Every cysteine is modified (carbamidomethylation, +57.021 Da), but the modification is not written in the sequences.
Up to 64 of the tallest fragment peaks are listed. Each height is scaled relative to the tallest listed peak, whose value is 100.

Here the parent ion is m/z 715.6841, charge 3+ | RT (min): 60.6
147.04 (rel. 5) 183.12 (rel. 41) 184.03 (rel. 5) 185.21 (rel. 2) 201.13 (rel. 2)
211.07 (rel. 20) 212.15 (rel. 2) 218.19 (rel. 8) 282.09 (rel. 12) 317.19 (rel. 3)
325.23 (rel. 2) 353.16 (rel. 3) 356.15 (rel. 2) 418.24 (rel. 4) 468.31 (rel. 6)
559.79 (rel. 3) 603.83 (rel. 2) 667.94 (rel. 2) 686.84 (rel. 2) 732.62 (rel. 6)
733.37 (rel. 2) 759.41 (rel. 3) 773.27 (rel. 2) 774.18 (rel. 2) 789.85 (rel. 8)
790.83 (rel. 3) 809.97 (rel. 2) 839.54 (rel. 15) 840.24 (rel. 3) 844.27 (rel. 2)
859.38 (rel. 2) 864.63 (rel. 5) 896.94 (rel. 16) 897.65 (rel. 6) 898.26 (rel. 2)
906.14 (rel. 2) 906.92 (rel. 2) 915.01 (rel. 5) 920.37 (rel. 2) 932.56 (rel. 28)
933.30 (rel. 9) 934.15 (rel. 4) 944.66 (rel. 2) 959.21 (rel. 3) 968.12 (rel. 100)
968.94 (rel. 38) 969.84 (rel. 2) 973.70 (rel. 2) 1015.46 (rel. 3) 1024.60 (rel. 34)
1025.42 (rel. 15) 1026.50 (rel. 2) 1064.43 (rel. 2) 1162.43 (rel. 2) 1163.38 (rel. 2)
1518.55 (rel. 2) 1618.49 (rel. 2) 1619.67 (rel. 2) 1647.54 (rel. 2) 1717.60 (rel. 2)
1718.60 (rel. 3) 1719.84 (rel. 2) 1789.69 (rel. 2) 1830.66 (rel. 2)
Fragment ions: 968.12 y17++, 183.12 a2, 1024.60 y18++, 932.56 y16++, 211.07 b2, 896.94 y15++, 839.54 y14++, 282.09 b3, 789.85 y13++, 218.19 y2, 468.31 b5, 732.62 y12++, 147.04 y1, 864.63 b15++, 915.01 b16++, 418.24 y4, 353.16 b4, 1015.46 y18-H2O++, 317.19 y3, 325.23 a4, 920.37 y8, 773.27 y7
Possible peptides:
* PLAADVDEEERFPEETVAK (confidence 99%)
Mods: none; Chemical formula: C93H145N23O35; Explained intensity: 69%; Cleavages seen: 13 of 18; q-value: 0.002; Organism: Filifactor alocis; Neutral mass: 2144.030 Da

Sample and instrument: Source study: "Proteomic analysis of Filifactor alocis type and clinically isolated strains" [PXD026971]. The sample originates from Filifactor alocis. Protein cleavage by trypsin. The peptide ions were fragmented by HCD; the mass spectrometer was Orbitrap Fusion. Expect fragment mass errors of up to 0.5 m/z.